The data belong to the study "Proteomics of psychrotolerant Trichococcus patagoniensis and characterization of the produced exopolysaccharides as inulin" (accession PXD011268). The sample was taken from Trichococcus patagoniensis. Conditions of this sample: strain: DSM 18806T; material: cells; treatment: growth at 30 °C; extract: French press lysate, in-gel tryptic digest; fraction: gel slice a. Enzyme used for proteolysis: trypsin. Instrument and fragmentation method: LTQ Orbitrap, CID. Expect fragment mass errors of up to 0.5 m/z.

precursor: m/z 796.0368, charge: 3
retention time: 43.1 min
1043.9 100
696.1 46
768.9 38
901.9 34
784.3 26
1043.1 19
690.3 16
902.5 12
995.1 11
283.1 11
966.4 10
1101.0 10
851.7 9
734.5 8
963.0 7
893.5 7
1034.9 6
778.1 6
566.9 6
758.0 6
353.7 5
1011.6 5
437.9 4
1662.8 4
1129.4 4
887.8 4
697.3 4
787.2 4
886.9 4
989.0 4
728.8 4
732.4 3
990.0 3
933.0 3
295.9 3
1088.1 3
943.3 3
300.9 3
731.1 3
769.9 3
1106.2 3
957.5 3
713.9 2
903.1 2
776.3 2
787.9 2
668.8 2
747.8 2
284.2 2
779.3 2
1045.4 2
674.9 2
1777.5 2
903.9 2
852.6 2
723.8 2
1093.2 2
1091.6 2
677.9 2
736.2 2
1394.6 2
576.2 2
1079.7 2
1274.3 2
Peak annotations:
* 353.7 = y5++
* 713.9 = y11++
* 787.2 = y12++ +F
* 851.7 = y13++ +Q
* 901.9 = y14++ +T
* 966.4 = y15++ +E
* 995.1 = y16++ +G
* 1043.9 = y17++ +P
* 696.1 = y17+++
* 1101.0 = y18++ +D
* 734.5 = y18+++
* 1129.4 = y19++ +G
* 957.5 = y15-H2O++
* 690.3 = y17-H2O+++
* 283.1 = b3-H2O
* 943.3 = b9-NH3
* 1662.8 = b15-H2O
Candidate sequences: {"QGDPGETQFYLSLEDDLM(+15.99)RR": "99%"}
Mods: oxidation on M18
Formula: C101H156N28O37S
Theoretical neutral mass: 2385.0907 Da
Precursor mass error: -0.9 ppm
Neutral mass: 2385.089 Da
Residues whose order the peaks leave open: Y10-D15, D16-R20